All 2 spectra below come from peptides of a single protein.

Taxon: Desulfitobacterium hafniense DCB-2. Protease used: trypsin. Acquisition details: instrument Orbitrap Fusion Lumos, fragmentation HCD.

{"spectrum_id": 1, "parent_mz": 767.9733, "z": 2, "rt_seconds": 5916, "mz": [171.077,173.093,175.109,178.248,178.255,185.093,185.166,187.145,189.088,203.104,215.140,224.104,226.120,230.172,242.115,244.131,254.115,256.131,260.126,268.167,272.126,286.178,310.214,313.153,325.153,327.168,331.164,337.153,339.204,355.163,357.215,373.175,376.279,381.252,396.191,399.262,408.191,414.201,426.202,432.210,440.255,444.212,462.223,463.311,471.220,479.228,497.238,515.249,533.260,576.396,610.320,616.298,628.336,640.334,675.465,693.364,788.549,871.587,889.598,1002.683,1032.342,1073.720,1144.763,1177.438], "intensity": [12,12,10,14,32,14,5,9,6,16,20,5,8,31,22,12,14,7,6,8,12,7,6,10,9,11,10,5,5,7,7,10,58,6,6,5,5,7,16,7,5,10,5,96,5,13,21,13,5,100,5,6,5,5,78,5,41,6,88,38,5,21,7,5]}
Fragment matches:
171.077 → int. TS-H2O
173.093 → int. TA
175.109 → a2+
185.093 → b2-H2O+
187.145 → int. IT-CO
189.088 → int. TS
203.104 → b2+
215.140 → int. IT
226.120 → int. TAA-H2O
230.172 → whole tag
242.115 → int. STA-H2O
244.131 → int. TAA
260.126 → int. STA
268.167 → int. AIT-H2O
272.126 → b3-H2O+
286.178 → int. AIT
331.164 → int. STAA
357.215 → int. TAAI
373.175 → b4-H2O+
376.279 → y1+
399.262 → int. AITL
444.212 → b5-H2O+
462.223 → b5+
463.311 → y2+
515.249 → b6-H2O+
533.260 → b6+
576.396 → y3+
628.336 → b7-H2O+
675.465 → y4+
788.549 → y5+
871.587 → y6-H2O+
889.598 → y6+
1002.683 → y7+
1073.720 → y8+
1144.763 → y9+
Peptide call: TTSTAAITLVLSK[TMT6plex]
Conf.: near certain

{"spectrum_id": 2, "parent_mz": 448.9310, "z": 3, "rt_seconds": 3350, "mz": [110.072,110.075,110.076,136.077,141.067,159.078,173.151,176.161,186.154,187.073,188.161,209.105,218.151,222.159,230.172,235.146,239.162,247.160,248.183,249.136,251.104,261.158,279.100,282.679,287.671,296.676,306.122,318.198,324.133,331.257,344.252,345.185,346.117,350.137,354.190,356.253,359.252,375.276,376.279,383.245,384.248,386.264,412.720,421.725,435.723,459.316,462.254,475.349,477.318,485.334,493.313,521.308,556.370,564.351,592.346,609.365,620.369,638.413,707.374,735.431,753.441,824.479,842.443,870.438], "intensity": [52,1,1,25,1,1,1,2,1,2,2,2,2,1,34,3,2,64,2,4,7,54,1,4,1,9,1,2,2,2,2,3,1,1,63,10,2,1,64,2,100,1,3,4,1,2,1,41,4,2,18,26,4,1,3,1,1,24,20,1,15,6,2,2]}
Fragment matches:
110.072 → immonium H
136.077 → immonium Y
159.078 → int. AD-CO
187.073 → int. AD
209.105 → int. HA
230.172 → whole tag
251.104 → int. DY-CO
261.158 → b3++
279.100 → int. DY
287.671 → b4-H2O++
296.676 → b4++
324.133 → int. HAD
345.185 → b5-H2O++
350.137 → int. ADY
354.190 → b5++
356.253 → a2+
359.252 → y1-NH3+
376.279 → y1+
384.248 → b2+
435.723 → b6++
475.349 → y2+
493.313 → a3+
521.308 → b3+
564.351 → a4+
592.346 → b4+
638.413 → y3+
707.374 → b5+
735.431 → y4-H2O+
753.441 → y4+
824.479 → y5+
842.443 → a6+
870.438 → b6+
Peptide call: [TMT6plex]-PGHADYVK[TMT6plex]
Conf.: near certain

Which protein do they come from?
Elongation factor Tu (tuf, B8G1W4).

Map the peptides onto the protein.
TTSTAAITLVLSK (26-38), PGHADYVK (83-90).

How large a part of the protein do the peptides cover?
The protein has 400 residues and they cover 21 of them (5%).